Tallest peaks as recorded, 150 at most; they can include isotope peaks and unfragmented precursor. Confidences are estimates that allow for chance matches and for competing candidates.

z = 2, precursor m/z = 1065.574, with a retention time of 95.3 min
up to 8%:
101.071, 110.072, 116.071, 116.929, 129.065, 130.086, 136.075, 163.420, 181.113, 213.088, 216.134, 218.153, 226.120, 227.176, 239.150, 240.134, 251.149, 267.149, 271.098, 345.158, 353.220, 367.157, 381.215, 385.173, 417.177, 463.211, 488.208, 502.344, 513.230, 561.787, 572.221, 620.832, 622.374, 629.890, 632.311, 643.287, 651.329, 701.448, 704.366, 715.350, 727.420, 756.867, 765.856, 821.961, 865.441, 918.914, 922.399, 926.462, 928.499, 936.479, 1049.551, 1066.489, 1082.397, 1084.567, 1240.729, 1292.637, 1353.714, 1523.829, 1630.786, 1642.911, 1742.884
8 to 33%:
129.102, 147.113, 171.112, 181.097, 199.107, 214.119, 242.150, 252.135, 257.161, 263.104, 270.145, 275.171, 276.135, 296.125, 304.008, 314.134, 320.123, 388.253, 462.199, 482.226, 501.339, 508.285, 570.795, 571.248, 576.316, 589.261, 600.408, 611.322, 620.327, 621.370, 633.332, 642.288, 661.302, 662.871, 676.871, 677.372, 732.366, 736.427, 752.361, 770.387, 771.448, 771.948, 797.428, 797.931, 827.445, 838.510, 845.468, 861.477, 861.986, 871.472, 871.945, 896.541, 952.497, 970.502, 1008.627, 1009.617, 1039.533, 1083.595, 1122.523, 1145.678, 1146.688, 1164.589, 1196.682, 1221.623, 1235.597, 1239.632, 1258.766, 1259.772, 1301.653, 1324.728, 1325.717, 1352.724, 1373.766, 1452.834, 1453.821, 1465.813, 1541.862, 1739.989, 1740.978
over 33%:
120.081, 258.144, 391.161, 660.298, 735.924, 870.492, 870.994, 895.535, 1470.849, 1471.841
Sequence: AGFDPTAPDLHLGHTVLLQK
Certainty: confident
Mods: none; Cleavages seen: 18 of 19; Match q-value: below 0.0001; Source protein: Tyrosine--tRNA ligase (tyrS, A0AAI8MLB8); Precursor neutral mass: 2129.133 Da
Annotated peaks: [(101.071, "a2"), (110.072, "imm. H"), (120.081, "imm. F"), (129.065, "b2"), (129.102, "y1-H2O"), (130.086, "y1-NH3"), (147.113, "y1"), (171.112, "LG internal"), (181.097, "PT-H2O internal"), (199.107, "PT internal"), (213.088, "DP internal"), (227.176, "LL internal"), (242.150, "LQ internal"), (251.149, "LH internal"), (252.135, "PTA-H2O internal"), (257.161, "y2-H2O"), (258.144, "y2-NH3"), (263.104, "FD internal"), (270.145, "PTA internal"), (275.171, "y2"), (276.135, "b3"), (296.125, "DPT-H2O internal"), (314.134, "DPT internal"), (320.123, "GFD internal"), (385.173, "DPTA internal"), (388.253, "y3"), (391.161, "b4"), (417.177, "GFDP internal"), (482.226, "PTAPD internal"), (488.208, "b5"), (501.339, "y4"), (502.344, "y4 iso1"), (571.248, "b6-H2O"), (576.316, "PDLHL internal"), (589.261, "b6"), (600.408, "y5"), (621.370, "y11-NH3^2+"), (629.890, "y11^2+"), (633.332, "PDLHLG internal"), (642.288, "b7-H2O"), (643.287, "b7-H2O iso1"), (660.298, "b7"), (661.302, "b7 iso1"), (701.448, "y6"), (715.350, "b14^2+"), (727.420, "y13-NH3^2+"), (735.924, "y13^2+"), (736.427, "y13^2+ iso1"), (756.867, "b15-H2O^2+"), (765.856, "b15^2+"), (771.448, "y14^2+"), (771.948, "y14^2+ iso1"), (821.961, "y15^2+"), (838.510, "y7"), (861.477, "y16-H2O^2+"), (861.986, "y16-H2O^2+ iso1"), (870.492, "y16^2+"), (870.994, "y16^2+ iso1"), (871.945, "b17^2+"), (895.535, "y8"), (896.541, "y8 iso1"), (928.499, "b18^2+"), (1008.627, "y9"), (1122.523, "b11"), (1145.678, "y10"), (1146.688, "y10 iso1"), (1235.597, "b12"), (1240.729, "y11-H2O"), (1258.766, "y11"), (1259.772, "y11 iso1"), (1292.637, "b13"), (1373.766, "y12"), (1452.834, "y13-H2O"), (1453.821, "y13-NH3"), (1470.849, "y13"), (1471.841, "y13 iso1"), (1541.862, "y14"), (1642.911, "y15"), (1739.989, "y16"), (1740.978, "y16 iso1"), (1742.884, "b17")]

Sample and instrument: Species: Helicobacter cinaedi CCUG 18818 = ATCC BAA-847. Conditions of this sample: strain: ATCC BAA-847. Protease: trypsin. Instrument | Q Exactive HF.